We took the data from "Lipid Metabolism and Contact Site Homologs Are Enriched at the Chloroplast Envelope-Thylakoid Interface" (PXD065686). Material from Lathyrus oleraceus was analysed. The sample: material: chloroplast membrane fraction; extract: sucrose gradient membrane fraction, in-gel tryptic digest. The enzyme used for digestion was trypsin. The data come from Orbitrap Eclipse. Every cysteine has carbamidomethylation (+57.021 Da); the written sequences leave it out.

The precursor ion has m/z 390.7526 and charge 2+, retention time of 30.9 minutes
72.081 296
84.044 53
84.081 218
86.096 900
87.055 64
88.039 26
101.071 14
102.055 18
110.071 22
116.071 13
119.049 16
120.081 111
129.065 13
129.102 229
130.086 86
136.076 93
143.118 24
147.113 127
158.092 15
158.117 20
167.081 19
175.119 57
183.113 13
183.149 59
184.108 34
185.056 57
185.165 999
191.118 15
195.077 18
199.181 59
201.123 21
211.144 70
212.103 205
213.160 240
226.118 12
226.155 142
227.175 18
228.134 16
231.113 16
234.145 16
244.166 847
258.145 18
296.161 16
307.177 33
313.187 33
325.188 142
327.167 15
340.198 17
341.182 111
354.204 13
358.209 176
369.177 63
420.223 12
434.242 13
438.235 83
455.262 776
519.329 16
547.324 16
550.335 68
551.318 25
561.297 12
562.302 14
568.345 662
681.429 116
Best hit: VILPNPK (99%)
Modifications: none; Theoretical neutral mass: 779.4905 Da; Precursor mass error: +0.2 ppm; Backbone bonds with an ion: 6 of 6; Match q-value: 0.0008; Protein: NERD domain-containing protein (KIW84_025531, A0A9D4YIM5); Organism: Pisum sativum; Observed mass: 779.491 Da
Peak annotations: immonium V (72.081), immonium K-NH3 (84.081), immonium L/I (86.096), immonium N (87.055), y1-H2O (129.102), y1-NH3 (130.086), y1 (147.113), int LP-CO (183.149), int PN-CO (184.108), a2 (185.165), int IL-CO (199.181), int LP (211.144), int PN (212.103), b2 (213.160), y2-H2O (226.155), int IL (227.175), y4++ (228.134), y2 (244.166), int LPN (325.188), y3-H2O (340.198), y3-NH3 (341.182), y3 (358.209), y4-NH3 (438.235), y4 (455.262), b5-H2O (519.329), y5-NH3 (551.318), y5 (568.345), y6 (681.429)